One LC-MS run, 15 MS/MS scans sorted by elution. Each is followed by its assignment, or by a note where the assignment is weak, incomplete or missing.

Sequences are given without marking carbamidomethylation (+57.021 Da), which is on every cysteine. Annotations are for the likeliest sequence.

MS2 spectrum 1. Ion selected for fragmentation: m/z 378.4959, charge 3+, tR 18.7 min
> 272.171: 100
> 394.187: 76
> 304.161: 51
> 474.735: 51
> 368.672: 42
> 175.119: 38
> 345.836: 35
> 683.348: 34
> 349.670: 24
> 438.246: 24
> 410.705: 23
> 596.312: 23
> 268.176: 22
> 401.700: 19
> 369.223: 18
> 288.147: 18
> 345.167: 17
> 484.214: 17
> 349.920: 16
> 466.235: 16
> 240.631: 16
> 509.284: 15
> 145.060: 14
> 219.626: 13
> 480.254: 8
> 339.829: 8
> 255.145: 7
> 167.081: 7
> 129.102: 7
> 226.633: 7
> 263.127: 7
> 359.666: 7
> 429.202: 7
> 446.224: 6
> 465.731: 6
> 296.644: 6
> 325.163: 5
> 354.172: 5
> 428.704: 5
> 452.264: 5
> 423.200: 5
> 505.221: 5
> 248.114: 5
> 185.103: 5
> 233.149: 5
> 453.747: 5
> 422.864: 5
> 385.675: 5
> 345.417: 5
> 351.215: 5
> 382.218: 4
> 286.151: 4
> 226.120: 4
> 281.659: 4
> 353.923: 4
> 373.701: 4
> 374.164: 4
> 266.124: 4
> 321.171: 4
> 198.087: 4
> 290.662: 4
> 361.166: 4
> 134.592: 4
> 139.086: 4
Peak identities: b2 = 145.060, y1 = 175.119, b3-H2O = 198.087, y4-H3PO4^2+ = 219.626, y2-NH3 = 255.145, internal-GAH = 266.124, y2 = 272.171, precursor-H3PO4^3+ = 345.836, y3-H2O = 351.215, y3 = 369.223, y8-H3PO4^2+ = 410.705, y4-H3PO4 = 438.246, y9-H3PO4^2+ = 446.224, y10-H3PO4^2+ = 474.735, y5-H3PO4 = 509.284, y6-H3PO4 = 596.312, y7-H3PO4 = 683.348
Rank 1: SGAHSSAS(+79.97)PPR, confident, 98%

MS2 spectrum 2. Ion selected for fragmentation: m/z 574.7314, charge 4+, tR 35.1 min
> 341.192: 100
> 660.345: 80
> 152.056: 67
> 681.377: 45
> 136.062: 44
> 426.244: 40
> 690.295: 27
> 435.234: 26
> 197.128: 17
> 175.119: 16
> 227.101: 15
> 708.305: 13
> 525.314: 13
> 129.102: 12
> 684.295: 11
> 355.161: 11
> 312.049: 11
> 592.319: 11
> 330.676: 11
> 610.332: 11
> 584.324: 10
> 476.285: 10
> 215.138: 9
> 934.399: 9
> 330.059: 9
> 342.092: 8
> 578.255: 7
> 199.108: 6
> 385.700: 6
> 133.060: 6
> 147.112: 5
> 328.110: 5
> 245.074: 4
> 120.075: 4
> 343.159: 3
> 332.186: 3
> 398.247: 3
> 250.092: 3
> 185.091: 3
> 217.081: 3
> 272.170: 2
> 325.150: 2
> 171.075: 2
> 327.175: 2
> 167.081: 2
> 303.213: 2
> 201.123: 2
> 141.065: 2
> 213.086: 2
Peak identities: y1 = 175.119, a2 = 215.138, y2 = 303.213, internal-DDP = 328.110, y6-H2O^2+ = 332.186, y6^2+ = 341.192, y10^2+ = 578.255, y5 = 584.324, y6 = 681.377, y12-H3PO4^2+ = 684.295
Rank 1: ELDQDMVT(+79.97)EDEDDPGSHKR, probable, 90%

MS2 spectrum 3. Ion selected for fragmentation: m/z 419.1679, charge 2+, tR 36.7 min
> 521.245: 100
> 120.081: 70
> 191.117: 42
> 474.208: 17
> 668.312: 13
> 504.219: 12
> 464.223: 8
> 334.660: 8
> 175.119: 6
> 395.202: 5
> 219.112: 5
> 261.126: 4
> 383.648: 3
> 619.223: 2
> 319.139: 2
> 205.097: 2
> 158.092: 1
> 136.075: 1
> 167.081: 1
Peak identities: immonium F = 120.081, immonium Y = 136.075, y1-NH3 = 158.092, y1 = 175.119, a2 = 191.117, internal-FG = 205.097, b2 = 219.112, y5-H3PO4^2+ = 261.126, y6-H3PO4^2+ = 334.660, y6^2+ = 383.648, y3 = 395.202, y4-H3PO4 = 464.223, y5-H3PO4 = 521.245, y5 = 619.223, y6-H3PO4 = 668.312
Rank 1: AFGS(+79.97)GYR, confident, 99%

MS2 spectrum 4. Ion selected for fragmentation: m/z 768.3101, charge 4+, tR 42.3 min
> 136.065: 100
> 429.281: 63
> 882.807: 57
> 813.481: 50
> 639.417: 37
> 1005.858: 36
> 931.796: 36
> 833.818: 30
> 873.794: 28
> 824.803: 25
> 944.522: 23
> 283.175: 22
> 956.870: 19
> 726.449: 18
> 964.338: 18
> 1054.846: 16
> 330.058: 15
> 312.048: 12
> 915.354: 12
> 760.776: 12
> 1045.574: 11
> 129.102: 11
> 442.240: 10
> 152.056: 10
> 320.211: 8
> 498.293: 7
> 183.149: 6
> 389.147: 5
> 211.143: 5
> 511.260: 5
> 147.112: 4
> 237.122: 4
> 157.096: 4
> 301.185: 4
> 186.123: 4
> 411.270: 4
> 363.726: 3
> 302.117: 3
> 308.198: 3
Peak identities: y1-H2O = 129.102, y1 = 147.112, internal-PL-CO = 183.149, internal-GK = 186.123, internal-PL = 211.143, internal-PGK = 283.175, internal-PLP = 308.198, y6^2+ = 320.211, y7^2+ = 363.726, y4-H2O = 411.270, y4 = 429.281, b4 = 442.240, b5-H3PO4 = 511.260, y6 = 639.417, y7 = 726.449, b13-H3PO4^2+ = 760.776, y8 = 813.481, b15-H3PO4^2+ = 882.807, b15^2+ = 931.796, y9 = 944.522, b16-H3PO4^2+ = 964.338, y10 = 1045.574, b17-H2O^2+ = 1054.846
Rank 1: GRLDS(+79.97)SEMDHS(+79.97)ENEDYTMSSPLPGKK, unlikely, 35%; else GRLDS(+79.97)S(+79.97)EMDHSENEDYTMSSPLPGKK, unlikely, 35%; else GRLDSS(+79.97)EMDHS(+79.97)ENEDYTMSSPLPGKK, unlikely, 20%

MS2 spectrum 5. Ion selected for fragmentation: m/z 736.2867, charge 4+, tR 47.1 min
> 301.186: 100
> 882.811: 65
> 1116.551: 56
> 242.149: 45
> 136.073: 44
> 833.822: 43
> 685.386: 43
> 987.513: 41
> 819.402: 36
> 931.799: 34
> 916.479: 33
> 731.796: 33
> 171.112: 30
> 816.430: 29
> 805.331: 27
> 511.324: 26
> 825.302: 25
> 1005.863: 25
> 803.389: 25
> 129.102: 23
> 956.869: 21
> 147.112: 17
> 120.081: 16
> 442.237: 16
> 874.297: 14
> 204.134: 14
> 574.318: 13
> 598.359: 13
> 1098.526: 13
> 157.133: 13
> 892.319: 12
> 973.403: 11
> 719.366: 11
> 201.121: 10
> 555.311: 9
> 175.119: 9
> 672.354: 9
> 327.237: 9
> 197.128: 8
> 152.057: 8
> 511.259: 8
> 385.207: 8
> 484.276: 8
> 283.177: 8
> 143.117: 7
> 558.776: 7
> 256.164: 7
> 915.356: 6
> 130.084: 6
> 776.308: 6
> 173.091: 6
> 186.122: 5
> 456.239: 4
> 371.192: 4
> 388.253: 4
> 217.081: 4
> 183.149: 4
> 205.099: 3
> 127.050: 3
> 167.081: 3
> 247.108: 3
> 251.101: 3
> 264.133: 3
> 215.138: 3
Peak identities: y1-H2O = 129.102, y1-NH3 = 130.084, immonium Y = 136.073, y1 = 147.112, y2-H2O = 186.122, y2 = 204.134, internal-SE = 217.081, y5^2+ = 256.164, y3-H2O = 283.177, y3 = 301.186, internal-SSPL = 385.207, b4 = 442.237, b5-H3PO4 = 511.259, y5 = 511.324, y6 = 598.359, y7 = 685.386, y8 = 816.430, b7 = 825.302, b14^2+ = 874.297, b15-H3PO4^2+ = 882.811, b15^2+ = 931.799, b9-H3PO4 = 973.403
Rank 1: GRLDS(+79.97)SEMDHS(+79.97)ENEDYTMSSPLPGK, likely, 70%; else GRLDSS(+79.97)EMDHS(+79.97)ENEDYTMSSPLPGK, unlikely, 25%

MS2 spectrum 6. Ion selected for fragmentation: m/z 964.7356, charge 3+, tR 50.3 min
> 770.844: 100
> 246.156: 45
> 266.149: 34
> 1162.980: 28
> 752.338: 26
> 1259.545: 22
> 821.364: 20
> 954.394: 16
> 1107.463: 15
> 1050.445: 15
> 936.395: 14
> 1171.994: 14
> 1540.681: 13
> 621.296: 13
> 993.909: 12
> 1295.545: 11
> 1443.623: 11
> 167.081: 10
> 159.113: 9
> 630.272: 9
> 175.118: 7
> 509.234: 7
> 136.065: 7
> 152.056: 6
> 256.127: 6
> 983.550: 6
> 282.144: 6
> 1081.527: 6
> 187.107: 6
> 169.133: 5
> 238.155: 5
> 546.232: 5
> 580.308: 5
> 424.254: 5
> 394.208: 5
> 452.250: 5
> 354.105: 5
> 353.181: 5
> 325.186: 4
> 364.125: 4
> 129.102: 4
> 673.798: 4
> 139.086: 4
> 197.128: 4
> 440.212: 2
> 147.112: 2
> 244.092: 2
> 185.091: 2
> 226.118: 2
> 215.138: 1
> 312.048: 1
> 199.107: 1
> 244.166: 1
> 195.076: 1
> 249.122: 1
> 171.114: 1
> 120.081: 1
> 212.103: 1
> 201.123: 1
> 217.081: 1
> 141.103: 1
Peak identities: a2 = 159.113, internal-PS-H2O = 167.081, internal-PV-CO = 169.133, internal-TP-CO = 171.114, y1 = 175.118, internal-PS = 185.091, b2 = 187.107, internal-PV = 197.128, internal-TP = 199.107, internal-DT = 217.081, internal-QD = 244.092, y2 = 246.156, b3-H3PO4 = 256.127, internal-PPS = 282.144, internal-PVQ = 325.186, b4-H3PO4 = 353.181, b3 = 354.105, internal-VS(+79.97)P = 364.125, internal-PVQD = 440.212, b5-H3PO4 = 452.250, y9^2+ = 546.232, b6-H3PO4 = 580.308, y5 = 621.296, y11^2+ = 630.272, y12^2+ = 673.798, y6 = 752.338, y14^2+ = 770.844, y15^2+ = 821.364, y17^2+ = 936.395, y8 = 954.394, y18^2+ = 993.909, y19^2+ = 1050.445, y21-H2O^2+ = 1162.980, y21^2+ = 1171.994, y11 = 1259.545, y13 = 1443.623, y14 = 1540.681
Rank 1: SVS(+79.97)PVQDLDDDTPPSPAHSDMPYDAR, confident, 98%

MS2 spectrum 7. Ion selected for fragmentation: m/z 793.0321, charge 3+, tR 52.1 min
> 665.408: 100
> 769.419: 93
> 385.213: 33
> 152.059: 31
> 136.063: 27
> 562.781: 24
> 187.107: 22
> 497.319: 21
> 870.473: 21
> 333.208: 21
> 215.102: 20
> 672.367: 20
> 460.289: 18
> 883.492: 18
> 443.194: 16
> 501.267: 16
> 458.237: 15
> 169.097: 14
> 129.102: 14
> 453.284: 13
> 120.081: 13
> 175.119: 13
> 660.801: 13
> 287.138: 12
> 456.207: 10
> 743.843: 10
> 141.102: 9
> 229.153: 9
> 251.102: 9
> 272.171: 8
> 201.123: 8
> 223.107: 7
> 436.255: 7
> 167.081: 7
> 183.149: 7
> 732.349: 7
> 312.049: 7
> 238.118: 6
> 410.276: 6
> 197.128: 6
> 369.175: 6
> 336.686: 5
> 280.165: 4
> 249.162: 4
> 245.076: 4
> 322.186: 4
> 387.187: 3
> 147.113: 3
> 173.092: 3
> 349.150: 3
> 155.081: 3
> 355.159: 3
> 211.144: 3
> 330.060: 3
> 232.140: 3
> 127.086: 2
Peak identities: y1 = 175.119, a2 = 187.107, b2 = 215.102, y6^2+ = 336.686, b4-H2O = 369.175, y7^2+ = 385.213, b4 = 387.187, b5-H2O = 456.207, y4 = 460.289, y6 = 672.367, y7 = 769.419, y8 = 870.473
Rank 1: DVATSPIS(+79.97)PTENNTTPPDALTR, possible, 45%; else DVATS(+79.97)PISPTENNTTPPDALTR, unlikely, 35%; else DVATSPISPT(+79.97)ENNTTPPDALTR, unlikely, 5%; else DVATSPISPTENNT(+79.97)TPPDALTR, unlikely, 5%

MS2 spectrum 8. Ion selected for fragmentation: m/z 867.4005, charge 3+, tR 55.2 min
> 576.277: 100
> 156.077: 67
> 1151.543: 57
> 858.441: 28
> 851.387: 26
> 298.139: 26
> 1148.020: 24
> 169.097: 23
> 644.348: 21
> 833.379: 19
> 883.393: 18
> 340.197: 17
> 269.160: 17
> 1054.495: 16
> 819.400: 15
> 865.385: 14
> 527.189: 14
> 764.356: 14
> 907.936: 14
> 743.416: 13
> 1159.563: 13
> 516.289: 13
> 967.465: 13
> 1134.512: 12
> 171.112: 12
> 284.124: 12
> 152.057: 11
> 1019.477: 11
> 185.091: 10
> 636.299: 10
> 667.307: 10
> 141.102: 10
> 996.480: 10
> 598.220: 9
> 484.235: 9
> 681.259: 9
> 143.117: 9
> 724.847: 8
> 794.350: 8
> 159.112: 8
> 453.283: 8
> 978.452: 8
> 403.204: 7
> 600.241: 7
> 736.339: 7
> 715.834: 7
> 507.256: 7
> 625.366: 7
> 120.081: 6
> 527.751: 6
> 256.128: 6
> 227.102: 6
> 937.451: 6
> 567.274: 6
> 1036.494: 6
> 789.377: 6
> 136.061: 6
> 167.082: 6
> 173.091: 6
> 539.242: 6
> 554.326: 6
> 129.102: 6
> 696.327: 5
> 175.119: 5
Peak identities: internal-PA-CO = 141.102, y1 = 156.077, internal-PS-H2O = 167.082, internal-PA = 169.097, b2 = 173.091, internal-PS = 185.091, internal-EP = 227.102, internal-ASP = 256.128, y2 = 269.160, b3-H2O = 284.124, internal-PAE = 298.139, y3 = 340.197, y4 = 453.283, y8^2+ = 484.235, internal-PPPSQ = 507.256, internal-PSVY(+79.97) = 527.189, y9^2+ = 527.751, internal-PPSQE = 539.242, y5 = 554.326, y10-H2O^2+ = 567.274, y10^2+ = 576.277, y6 = 625.366, internal-PPPSQE = 636.299, y12-H2O^2+ = 667.307, y13-H2O^2+ = 715.834, y13^2+ = 724.847, y8 = 967.465, y9-H2O = 1036.494, y9 = 1054.495, b12-H2O = 1134.512, y10 = 1151.543
Rank 1: ATEPPPSQEGASPAEPSVY(+79.97)ATLAIH, probable, 90%

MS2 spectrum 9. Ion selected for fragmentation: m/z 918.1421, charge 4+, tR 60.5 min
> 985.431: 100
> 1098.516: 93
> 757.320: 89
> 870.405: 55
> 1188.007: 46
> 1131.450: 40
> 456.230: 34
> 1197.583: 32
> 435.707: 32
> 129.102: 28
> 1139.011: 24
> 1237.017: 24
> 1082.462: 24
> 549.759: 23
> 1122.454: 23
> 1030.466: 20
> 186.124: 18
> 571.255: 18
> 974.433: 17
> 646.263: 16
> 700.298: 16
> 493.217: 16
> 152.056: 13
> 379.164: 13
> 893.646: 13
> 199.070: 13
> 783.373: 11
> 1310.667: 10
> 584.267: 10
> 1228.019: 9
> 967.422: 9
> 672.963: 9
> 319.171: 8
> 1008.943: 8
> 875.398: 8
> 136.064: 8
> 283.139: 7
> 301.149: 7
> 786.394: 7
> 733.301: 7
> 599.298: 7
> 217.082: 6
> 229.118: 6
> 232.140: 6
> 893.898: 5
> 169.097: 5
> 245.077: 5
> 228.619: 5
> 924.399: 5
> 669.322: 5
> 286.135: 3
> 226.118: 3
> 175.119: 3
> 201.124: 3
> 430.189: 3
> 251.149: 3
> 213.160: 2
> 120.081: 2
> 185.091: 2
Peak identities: b2-NH3 = 169.097, y1 = 175.119, internal-SP = 185.091, b2 = 186.124, internal-TD-H2O = 199.070, internal-TV = 201.124, internal-LV = 213.160, internal-TD = 217.082, y4^2+ = 228.619, internal-LD = 229.118, y2 = 232.140, internal-DE = 245.077, internal-HL = 251.149, b3-H2O = 283.139, y5^2+ = 286.135, b3 = 301.149, y3 = 319.171, y7^2+ = 379.164, b4 = 430.189, y8^2+ = 435.707, y4 = 456.230, y9^2+ = 493.217, y10^2+ = 549.759, y5 = 571.255, b11^2+ = 584.267, y11^2+ = 599.298, b6 = 646.263, b13^2+ = 669.322, y6 = 700.298, b7 = 733.301, y7 = 757.320, b15^2+ = 783.373, y8 = 870.405, b17-H3PO4^2+ = 875.398, precursor-H3PO4^4+ = 893.646, precursor-H3PO4^4+ isotope = 893.898, y9-H2O = 967.422, y9 = 985.431, b10 = 1030.466, y10 = 1098.516, b21-H3PO4^2+ = 1131.450, b22-H3PO4^2+ = 1188.007, y11 = 1197.583, y12 = 1310.667
Rank 1: GKDETDSPTVHLGLDS(+79.97)DSES(+79.97)ELVIDLGEDHSGR, possible, 50%; else GKDETDSPTVHLGLDS(+79.97)DS(+79.97)ESELVIDLGEDHSGR, possible, 40%; else GKDETDSPTVHLGLDSDS(+79.97)ES(+79.97)ELVIDLGEDHSGR, unlikely, 5%

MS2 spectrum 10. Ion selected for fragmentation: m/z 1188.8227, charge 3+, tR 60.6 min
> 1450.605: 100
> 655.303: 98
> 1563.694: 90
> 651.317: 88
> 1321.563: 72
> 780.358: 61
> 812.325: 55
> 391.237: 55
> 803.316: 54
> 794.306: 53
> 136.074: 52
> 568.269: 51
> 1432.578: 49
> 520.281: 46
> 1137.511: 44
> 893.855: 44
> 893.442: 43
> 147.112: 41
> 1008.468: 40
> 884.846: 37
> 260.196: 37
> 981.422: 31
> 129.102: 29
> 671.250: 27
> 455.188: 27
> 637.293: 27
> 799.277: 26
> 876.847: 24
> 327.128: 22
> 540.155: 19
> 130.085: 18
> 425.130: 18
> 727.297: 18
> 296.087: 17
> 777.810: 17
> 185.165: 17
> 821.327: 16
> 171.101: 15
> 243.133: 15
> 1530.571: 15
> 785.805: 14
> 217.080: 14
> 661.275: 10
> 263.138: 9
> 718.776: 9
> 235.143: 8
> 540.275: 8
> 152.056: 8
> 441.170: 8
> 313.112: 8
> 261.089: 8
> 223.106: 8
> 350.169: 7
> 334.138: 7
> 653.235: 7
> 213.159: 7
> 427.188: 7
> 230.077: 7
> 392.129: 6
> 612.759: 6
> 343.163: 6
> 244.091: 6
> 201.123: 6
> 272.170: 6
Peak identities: y1-H2O = 129.102, y1-NH3 = 130.085, immonium Y = 136.074, y1 = 147.112, internal-VI-CO = 185.165, internal-LS = 201.123, internal-VI = 213.159, internal-DT = 217.080, internal-ND = 230.077, internal-YV-CO = 235.143, internal-IE = 243.133, internal-NE = 244.091, y2 = 260.196, internal-EM = 261.089, internal-YV = 263.138, internal-PND = 327.128, internal-SYV = 350.169, y3 = 391.237, internal-MEM = 392.129, a4 = 427.188, internal-PNDN = 441.170, b4 = 455.188, y4 = 520.281, a5 = 540.275, b5 = 568.269, b11^2+ = 612.759, b6-H2O = 637.293, y5 = 651.317, b6 = 655.303, b13-NH3^2+ = 718.776, b13^2+ = 727.297, b14^2+ = 777.810, y6 = 780.358, b15-H2O^2+ = 812.325, b15^2+ = 821.327, y7 = 893.442, b16-H2O^2+ = 893.855, b9 = 981.422, y8 = 1008.468, y9 = 1137.511, y11-H3PO4 = 1321.563, y12-H3PO4 = 1450.605, y12-H2O = 1530.571, y13-H3PO4 = 1563.694
Rank 1: STEHLSPNDNENDTSYVIES(+79.97)DEDLEMEMLK, confident, 99%

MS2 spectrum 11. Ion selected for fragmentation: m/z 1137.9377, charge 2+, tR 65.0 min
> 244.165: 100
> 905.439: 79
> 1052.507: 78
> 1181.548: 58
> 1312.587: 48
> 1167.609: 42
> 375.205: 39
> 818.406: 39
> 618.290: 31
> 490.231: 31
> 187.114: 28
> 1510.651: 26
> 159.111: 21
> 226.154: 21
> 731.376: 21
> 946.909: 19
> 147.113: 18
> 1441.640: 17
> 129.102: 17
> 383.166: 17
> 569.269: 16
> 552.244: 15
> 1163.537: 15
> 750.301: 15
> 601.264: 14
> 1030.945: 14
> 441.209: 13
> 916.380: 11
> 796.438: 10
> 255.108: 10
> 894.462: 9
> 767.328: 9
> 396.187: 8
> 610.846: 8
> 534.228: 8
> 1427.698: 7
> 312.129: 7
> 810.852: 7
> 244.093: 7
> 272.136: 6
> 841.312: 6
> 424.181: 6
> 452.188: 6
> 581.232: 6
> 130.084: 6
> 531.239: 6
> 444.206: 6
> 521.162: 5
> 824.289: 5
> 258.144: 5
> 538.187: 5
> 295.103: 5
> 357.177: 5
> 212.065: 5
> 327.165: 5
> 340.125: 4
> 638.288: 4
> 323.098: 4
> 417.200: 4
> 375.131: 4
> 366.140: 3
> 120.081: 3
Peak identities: immonium F = 120.081, y1-H2O = 129.102, y1-NH3 = 130.084, y1 = 147.113, a2 = 159.111, y2-H2O = 226.154, internal-QD = 244.093, y2 = 244.165, b3 = 258.144, b4-H3PO4 = 327.165, internal-LQD = 357.177, internal-QDM = 375.131, y3 = 375.205, b5-H3PO4 = 441.209, internal-SLQD = 444.206, y4 = 490.231, b6-H3PO4 = 569.269, y5-NH3 = 601.264, y5 = 618.290, y6 = 731.376, y7 = 818.406, y8 = 905.439, y9 = 1052.507, y10-H2O = 1163.537, y10 = 1181.548, y11 = 1312.587, y12 = 1441.640, y13-H3PO4 = 1510.651
Rank 1: SVAS(+79.97)NQS(+79.97)EMEFSSLQDMPK, probable, 95%

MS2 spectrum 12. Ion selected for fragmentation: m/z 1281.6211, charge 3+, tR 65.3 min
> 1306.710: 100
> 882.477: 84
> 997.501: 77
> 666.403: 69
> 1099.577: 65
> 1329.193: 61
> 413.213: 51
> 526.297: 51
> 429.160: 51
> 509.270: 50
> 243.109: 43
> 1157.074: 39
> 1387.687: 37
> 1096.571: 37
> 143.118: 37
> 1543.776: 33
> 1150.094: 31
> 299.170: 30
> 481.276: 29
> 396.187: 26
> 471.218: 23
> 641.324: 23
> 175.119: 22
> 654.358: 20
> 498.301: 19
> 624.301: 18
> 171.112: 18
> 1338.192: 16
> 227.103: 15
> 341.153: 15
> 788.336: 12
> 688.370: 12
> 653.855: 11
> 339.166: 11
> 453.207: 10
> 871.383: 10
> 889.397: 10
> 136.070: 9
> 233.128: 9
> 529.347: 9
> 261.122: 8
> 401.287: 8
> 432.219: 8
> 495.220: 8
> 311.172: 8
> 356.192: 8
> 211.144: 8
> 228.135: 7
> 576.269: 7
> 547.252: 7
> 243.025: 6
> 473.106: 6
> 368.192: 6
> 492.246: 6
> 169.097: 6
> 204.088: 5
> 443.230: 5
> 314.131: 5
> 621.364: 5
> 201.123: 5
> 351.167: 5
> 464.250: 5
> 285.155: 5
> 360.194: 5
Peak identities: a2 = 143.118, b2 = 171.112, y1 = 175.119, internal-VT = 201.123, internal-PI = 211.144, internal-PE = 227.103, internal-NI = 228.135, internal-PY-CO = 233.128, internal-QN = 243.109, internal-PY = 261.122, b3 = 299.170, internal-PES = 314.131, internal-IQN = 356.192, internal-PYV = 360.194, b4-NH3 = 396.187, y3 = 401.287, b4 = 413.213, internal-DPES = 429.160, internal-QNID = 471.218, a5 = 498.301, b5-NH3 = 509.270, b5 = 526.297, y4 = 529.347, b6-NH3 = 624.301, b6 = 641.324, y11^2+ = 653.855, y5 = 666.403, y12-H3PO4^2+ = 688.370, y7 = 882.477, y8 = 997.501, y9 = 1096.571, y11 = 1306.710, y26^2+ = 1387.687
Rank 1: GIQNIDPESDPYVTPGSVLGGTATS(+79.97)PIVDTDHQLLR, likely, 75%

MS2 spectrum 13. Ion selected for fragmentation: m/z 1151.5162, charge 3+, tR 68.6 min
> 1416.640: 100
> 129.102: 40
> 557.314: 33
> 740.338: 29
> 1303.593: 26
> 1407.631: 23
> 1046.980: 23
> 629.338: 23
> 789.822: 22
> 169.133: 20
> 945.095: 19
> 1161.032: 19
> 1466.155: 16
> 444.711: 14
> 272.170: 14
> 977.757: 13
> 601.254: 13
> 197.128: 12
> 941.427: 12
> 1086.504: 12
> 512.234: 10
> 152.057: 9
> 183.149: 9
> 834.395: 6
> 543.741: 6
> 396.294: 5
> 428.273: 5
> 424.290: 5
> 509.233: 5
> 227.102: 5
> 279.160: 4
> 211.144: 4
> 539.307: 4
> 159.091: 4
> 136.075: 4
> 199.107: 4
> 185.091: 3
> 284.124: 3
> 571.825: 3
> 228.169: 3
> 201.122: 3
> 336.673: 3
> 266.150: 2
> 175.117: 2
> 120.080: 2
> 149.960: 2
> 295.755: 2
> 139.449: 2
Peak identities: immonium W = 159.091, y1 = 175.117, b2-NH3 = 211.144, b2 = 228.169, y2 = 272.170, y4^2+ = 279.160, internal-PEG = 284.124, y5^2+ = 336.673, a4 = 396.294, b4 = 424.290, y3 = 428.273, y7^2+ = 444.711, y8^2+ = 509.233, internal-PEGLD = 512.234, y4-H2O = 539.307, y9-H3PO4^2+ = 543.741, y4 = 557.314, y10-H3PO4^2+ = 601.254, y13-H3PO4^2+ = 789.822
Rank 1: KVPVPEGLDLDAWINEPLS(+79.97)DS(+79.97)ESEDERPR, likely, 80%; else KVPVPEGLDLDAWINEPLS(+79.97)DSES(+79.97)EDERPR, unlikely, 5%

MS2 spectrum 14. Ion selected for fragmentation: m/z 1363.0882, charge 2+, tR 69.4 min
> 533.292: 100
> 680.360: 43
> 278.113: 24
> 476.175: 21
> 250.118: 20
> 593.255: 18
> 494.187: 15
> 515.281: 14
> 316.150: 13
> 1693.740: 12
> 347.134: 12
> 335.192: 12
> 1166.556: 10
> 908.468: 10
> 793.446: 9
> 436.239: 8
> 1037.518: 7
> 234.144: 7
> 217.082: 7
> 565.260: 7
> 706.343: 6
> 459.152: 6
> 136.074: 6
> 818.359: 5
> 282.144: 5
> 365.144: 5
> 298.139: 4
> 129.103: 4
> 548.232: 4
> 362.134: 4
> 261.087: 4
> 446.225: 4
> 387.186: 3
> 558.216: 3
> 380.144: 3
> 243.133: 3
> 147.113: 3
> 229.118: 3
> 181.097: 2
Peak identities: y1-H2O = 129.103, immonium Y = 136.074, y1 = 147.113, internal-SE = 217.082, internal-EV = 229.118, y2 = 234.144, internal-IE = 243.133, a2 = 250.118, b2-NH3 = 261.087, b2 = 278.113, internal-SEV-H2O = 298.139, internal-SEV = 316.150, y3 = 335.192, b3-H2O = 347.134, internal-YSE-H2O = 362.134, b3 = 365.144, internal-YSE = 380.144, internal-PTTS = 387.186, y4 = 436.239, b4-H2O = 476.175, b4 = 494.187, y5-H2O = 515.281, y5 = 533.292, a5 = 565.260, b5 = 593.255, y6 = 680.360, b6 = 706.343, y7 = 793.446, b7-NH3 = 818.359, y8 = 908.468, y9 = 1037.518, y10 = 1166.556, y15-H3PO4 = 1693.740
Rank 1: NYSEVIEVDES(+79.97)DVEEDIFPTTSK, confident, 99%

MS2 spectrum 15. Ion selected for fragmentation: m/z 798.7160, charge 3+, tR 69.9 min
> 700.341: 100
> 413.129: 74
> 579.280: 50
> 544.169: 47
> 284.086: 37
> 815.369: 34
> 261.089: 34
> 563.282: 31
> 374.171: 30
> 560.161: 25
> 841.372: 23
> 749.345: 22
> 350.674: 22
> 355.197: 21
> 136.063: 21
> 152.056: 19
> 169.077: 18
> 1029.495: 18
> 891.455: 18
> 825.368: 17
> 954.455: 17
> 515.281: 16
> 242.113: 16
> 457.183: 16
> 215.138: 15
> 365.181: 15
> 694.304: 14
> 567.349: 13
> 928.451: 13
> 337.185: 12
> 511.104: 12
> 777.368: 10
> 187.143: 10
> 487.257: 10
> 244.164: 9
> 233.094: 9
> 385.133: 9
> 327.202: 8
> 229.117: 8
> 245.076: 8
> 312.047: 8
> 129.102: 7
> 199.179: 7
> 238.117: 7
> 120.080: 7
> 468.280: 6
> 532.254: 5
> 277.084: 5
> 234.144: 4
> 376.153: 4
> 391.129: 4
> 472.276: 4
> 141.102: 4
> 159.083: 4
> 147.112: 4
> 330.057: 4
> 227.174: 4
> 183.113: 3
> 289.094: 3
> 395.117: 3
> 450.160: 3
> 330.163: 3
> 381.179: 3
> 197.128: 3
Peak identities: y1-H2O = 129.102, y1 = 147.112, a2 = 233.094, y2 = 244.164, b2 = 261.089, internal-TLD = 330.163, y6^2+ = 350.674, y3-NH3 = 355.197, b3 = 374.171, internal-PACQ = 457.183, b4 = 487.257, y4 = 532.254, y10-NH3^2+ = 563.282, y6 = 700.341, y7 = 815.369, y8 = 928.451, y9 = 1029.495
Rank 1: MELILSTS(+79.97)PAELTLDPACQPK, likely, 70%; else MELILS(+79.97)TSPAELTLDPACQPK, unlikely, 15%; else MELILST(+79.97)SPAELTLDPACQPK, unlikely, 10%

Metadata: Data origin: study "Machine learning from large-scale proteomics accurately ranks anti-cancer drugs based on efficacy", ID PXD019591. The sample was prepared from Homo sapiens. Experimental condition: material: cancer cell line. Protease for the digest: trypsin. The instrument used was Q Exactive Plus.